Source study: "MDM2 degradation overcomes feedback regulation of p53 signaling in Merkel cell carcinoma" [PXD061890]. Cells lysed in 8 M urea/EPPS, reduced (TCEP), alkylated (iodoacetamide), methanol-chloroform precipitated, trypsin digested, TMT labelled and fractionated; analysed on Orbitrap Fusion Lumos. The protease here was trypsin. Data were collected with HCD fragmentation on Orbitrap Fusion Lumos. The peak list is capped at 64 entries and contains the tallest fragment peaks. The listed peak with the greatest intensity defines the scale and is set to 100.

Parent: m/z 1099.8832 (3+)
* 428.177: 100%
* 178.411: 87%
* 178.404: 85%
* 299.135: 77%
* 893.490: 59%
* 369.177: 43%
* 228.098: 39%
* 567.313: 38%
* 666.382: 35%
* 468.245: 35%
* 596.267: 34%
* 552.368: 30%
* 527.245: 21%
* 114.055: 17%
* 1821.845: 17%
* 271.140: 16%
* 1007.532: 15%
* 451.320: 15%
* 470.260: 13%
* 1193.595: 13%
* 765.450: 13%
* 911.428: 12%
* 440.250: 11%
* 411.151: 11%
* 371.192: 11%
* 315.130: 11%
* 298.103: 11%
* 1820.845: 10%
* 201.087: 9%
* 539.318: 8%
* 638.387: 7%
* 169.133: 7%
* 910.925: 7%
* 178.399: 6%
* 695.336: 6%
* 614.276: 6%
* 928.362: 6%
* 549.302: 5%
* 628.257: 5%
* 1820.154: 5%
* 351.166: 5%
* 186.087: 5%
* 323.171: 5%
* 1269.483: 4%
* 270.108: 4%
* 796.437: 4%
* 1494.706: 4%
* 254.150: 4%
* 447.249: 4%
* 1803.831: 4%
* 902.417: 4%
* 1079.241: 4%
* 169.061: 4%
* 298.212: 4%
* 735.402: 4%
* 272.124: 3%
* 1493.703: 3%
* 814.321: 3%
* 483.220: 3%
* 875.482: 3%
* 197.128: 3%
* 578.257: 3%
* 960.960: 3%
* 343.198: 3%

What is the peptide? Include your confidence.
(+42.01)-ANAEVSVPVGDVVVVPTEGNEGENPEDTK(+304.21)
Estimated probability: 0.99

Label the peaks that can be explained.
114.06 b1, 169.13 internal VP-CO, 186.09 internal NA, 197.13 internal VP, 201.09 internal AE, 228.10 b2, 254.15 internal PVG, 271.14 a3, 272.12 internal VGD, 298.21 internal VVV, 299.14 b3, 315.13 internal NAE, 369.18 internal PVGD, 371.19 internal VGDV, 411.15 b4-NH3, 428.18 b4, 447.25 y5++, 451.32 y1, 468.25 internal PVGDV, 527.25 b5, 552.37 y2, 567.31 internal PVGDVV, 596.27 b6-H2O, 614.28 b6, 628.26 internal PTEGNE, 695.34 b7-H2O, 796.44 y4, 875.48 y5-H2O, 893.49 y5, 902.42 y14-NH3++, 910.93 y14++, 911.43 y14++ 13C, 1007.53 y6, 1193.60 y8, 1493.70 y11, 1494.71 y11 13C, 1803.83 y14-NH3, 1820.85 y14, 1821.85 y14 13C

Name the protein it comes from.
Glucocorticoid modulatory element-binding protein 1 (GMEB1, Q9Y692), residues 2 to 30.